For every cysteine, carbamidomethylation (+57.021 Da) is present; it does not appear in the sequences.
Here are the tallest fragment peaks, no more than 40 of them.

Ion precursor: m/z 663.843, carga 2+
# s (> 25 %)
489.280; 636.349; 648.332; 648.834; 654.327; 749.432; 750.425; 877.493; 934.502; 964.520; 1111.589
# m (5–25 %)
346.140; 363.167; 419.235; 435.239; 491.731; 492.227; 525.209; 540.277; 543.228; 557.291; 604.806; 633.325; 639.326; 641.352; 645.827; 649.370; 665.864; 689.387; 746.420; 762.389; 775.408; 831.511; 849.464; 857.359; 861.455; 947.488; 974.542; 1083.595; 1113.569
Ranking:
#1 TNFSQLFSNLR, probability 99%
PTMs: none
Cleavages seen: 6 of 10
Neutral mass: 1325.671 Da
Assignments: [(749.432, "y6"), (964.520, "y8"), (636.349, "y5"), (489.280, "y4"), (877.493, "y7"), (1111.589, "y9"), (947.488, "y8-NH3"), (363.167, "b3"), (346.140, "b3-NH3"), (604.806, "y10-NH3 2+")]

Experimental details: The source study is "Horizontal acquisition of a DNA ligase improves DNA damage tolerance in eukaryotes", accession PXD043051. Sample organism: Adineta vaga. Sample details: material: whole animal soluble protein extract. The proteins were cleaved with trypsin. MS used: timsTOF Pro.